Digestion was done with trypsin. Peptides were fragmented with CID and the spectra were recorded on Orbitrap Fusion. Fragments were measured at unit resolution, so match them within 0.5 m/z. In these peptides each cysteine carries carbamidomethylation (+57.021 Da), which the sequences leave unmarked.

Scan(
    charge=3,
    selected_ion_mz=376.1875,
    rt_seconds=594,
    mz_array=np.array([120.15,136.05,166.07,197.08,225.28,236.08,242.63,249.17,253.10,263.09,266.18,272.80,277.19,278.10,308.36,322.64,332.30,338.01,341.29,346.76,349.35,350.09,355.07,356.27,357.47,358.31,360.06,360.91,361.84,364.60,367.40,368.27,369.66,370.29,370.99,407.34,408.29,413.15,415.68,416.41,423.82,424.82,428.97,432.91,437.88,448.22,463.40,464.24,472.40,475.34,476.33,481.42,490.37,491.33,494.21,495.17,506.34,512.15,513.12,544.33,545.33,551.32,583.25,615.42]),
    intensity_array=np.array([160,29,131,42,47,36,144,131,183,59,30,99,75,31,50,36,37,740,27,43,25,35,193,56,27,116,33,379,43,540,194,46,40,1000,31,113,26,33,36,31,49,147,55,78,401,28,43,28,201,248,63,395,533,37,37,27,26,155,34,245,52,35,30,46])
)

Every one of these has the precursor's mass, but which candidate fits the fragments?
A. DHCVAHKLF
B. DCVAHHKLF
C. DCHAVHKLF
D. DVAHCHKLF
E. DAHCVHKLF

A, i.e. DHCVAHKLF. Matched b and y ions: 16 for A, 10 for B, 13 for C, 9 for D and 11 for E.

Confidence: very strong
Explained peaks: 120.15 (Imm-F), 166.07 (y1), 253.10 (b2), 272.80 (y4(2+)), 338.01 (y8(3+)), 360.91 (b6(2+)), 370.29 (precursor-18(3+)), 407.34 (y3), 408.29 (y3 13C), 413.15 (b3), 424.82 (b7(2+)), 437.88 (y7(2+)), 472.40 (b8-18(2+)), 481.42 (b8(2+)), 512.15 (b4), 513.12 (b4 13C), 544.33 (y4), 545.33 (y4 13C), 583.25 (b5), 615.42 (y5)